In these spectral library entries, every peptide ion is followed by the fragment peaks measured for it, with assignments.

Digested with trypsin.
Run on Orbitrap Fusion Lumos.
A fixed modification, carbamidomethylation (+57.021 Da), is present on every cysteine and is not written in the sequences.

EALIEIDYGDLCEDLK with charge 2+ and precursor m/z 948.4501
(136.075 13) (Imm-Y) | (147.112 11) (y1) | (173.092 23) (a2) | (178.213 13) | (183.076 24) (b2-18) | (185.128 11) (internal-AL) | (185.165 21) | (199.181 18) (internal-LI-28)
(201.087 100) (b2) | (213.159 50) | (215.139 12) (internal-IE-28) | (227.175 15) (internal-LI) | (243.133 32) (internal-IE) | (260.196 15) (y2) | (268.166 11) | (284.196 36)
(296.159 14) (b3-18) | (314.170 85) (b3) | (353.217 12) | (356.218 14) (internal-LIE) | (375.224 11) (y3) | (381.247 25) | (405.106 30) (internal-CED) | (411.224 14)
(427.257 13) (b4) | (443.212 12) | (518.194 14) (internal-DLCE) | (557.329 84) | (664.297 41) (y5) | (704.396 16) | (777.380 28) (y6) | (892.406 14) (y7)
(950.427 20) | (1112.495 48) (y9) | (1200.646 33) | (1227.511 25) (y10) | (1313.633 15) | (1340.614 15) | (1341.603 22) | (1469.645 29) (y12)
Assignment confidence: near certain, 99%

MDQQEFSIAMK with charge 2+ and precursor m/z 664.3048
(101.071 51) (Imm-Q) | (104.053 72) (Imm-M) | (120.081 24) (Imm-F) | (129.102 26) (y1-18) | (130.086 24) (y1-17) | (147.113 60) (y1) | (174.058 15) | (201.069 23)
(203.102 21) | (219.080 27) (a2) | (231.096 17) | (240.097 32) (internal-QE-18) | (244.092 31) (internal-DQ) | (247.074 42) (b2) | (258.107 14) (internal-QE) | (272.160 15) (internal-SIA)
(278.153 58) (y2) | (284.197 24) | (346.137 15) | (349.190 100) (y3) | (369.139 24) | (375.133 34) (b3) | (392.159 15) | (462.274 31) (y4)
(549.306 69) (y5) | (619.309 29) | (696.374 88) (y6) | (715.334 18) | (786.374 15) | (807.403 20) (y7-18) | (825.416 98) (y7) | (874.417 14)
(936.448 44) (y8-17) | (945.431 41) | (953.475 69) (y8) | (1044.509 22) | (1046.495 20) | (1063.520 52) (y9-18) | (1064.506 40) (y9-17) | (1196.563 29) (y10)
Assignment confidence: near certain, 99%